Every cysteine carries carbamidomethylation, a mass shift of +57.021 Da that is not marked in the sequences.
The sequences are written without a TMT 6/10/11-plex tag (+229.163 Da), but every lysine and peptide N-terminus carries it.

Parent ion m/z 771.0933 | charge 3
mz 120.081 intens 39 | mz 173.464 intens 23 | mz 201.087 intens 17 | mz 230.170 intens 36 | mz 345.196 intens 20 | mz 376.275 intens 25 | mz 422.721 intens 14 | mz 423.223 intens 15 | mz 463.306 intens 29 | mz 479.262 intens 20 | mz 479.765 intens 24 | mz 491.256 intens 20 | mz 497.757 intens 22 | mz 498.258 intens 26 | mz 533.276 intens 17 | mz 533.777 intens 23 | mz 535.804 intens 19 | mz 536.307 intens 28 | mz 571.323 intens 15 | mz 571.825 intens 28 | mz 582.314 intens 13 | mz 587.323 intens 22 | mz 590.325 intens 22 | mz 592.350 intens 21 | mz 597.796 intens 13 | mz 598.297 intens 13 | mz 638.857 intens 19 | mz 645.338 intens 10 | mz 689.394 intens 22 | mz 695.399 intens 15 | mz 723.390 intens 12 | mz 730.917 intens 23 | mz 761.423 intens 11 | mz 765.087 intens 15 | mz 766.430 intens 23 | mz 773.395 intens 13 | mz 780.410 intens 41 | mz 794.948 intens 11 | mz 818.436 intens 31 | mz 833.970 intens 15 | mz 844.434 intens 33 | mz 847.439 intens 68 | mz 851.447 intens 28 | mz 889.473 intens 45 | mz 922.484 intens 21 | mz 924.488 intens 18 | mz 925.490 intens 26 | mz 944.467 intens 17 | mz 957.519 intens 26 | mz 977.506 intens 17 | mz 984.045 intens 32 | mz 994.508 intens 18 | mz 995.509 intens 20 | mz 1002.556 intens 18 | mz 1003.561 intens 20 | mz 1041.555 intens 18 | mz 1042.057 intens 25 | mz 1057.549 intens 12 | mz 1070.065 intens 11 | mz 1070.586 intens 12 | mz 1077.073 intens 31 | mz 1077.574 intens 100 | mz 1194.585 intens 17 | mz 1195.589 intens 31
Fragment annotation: none made
Peptide call: none found
Measured neutral mass: 2310.258 Da

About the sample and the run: The sample is from Thermochaetoides thermophila. Recorded for this sample: strain: CGMCC 3.17990; material: mycelium; medium: CCM medium; time: 3 days growth; temperature: 30, 50 and 55 °C mixed in one TMT set; fraction: 6. The proteins were cleaved with trypsin. Run on Q Exactive Plus, fragmented with HCD.